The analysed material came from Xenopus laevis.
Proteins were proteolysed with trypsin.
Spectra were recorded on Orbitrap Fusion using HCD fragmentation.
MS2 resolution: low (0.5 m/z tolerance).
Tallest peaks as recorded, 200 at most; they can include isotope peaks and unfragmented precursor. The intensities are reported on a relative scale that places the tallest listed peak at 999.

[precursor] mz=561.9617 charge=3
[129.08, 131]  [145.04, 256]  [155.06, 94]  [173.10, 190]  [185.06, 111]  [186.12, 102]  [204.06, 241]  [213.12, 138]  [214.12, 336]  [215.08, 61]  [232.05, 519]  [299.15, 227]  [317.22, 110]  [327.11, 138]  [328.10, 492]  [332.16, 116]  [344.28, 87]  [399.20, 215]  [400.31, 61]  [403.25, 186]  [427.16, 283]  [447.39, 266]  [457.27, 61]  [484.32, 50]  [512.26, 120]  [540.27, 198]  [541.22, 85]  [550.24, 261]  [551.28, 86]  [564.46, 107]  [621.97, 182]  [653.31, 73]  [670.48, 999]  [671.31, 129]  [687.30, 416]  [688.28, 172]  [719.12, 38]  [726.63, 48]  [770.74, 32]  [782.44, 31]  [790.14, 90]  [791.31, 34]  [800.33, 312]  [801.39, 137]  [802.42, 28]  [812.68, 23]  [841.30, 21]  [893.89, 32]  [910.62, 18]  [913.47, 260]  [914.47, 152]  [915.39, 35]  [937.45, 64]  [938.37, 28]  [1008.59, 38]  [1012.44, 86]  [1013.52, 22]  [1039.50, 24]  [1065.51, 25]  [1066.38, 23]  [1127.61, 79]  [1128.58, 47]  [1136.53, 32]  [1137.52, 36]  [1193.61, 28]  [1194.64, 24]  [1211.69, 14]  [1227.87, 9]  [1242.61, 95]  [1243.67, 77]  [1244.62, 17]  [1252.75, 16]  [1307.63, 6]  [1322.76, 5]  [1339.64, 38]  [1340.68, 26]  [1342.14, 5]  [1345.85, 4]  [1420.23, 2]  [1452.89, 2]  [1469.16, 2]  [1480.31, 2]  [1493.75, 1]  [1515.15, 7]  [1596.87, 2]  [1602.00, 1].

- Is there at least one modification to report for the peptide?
  None.

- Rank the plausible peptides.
  SSHNMQIQREKLGR
Confidence: 90%
Close rivals: -

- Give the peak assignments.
  173.10: y3++ | 232.05: y2 | 327.11: y3-H2O | 328.10: y3-NH3 or y8-H2O+++ | 447.39: b11+++ | 540.27: b5-NH3 | 541.22: b5-NH3 iso1 | 564.46: y9++ | 670.48: b11++ | 687.30: y11++ | 790.14: y13-H2O++ | 1065.51: b9-NH3 | 1127.61: y9 | 1128.58: y9 iso1 | 1193.61: b10-H2O | 1194.64: b10-H2O iso1 | 1211.69: b10 | 1339.64: b11 | 1340.68: b11 iso1 | 1596.87: y13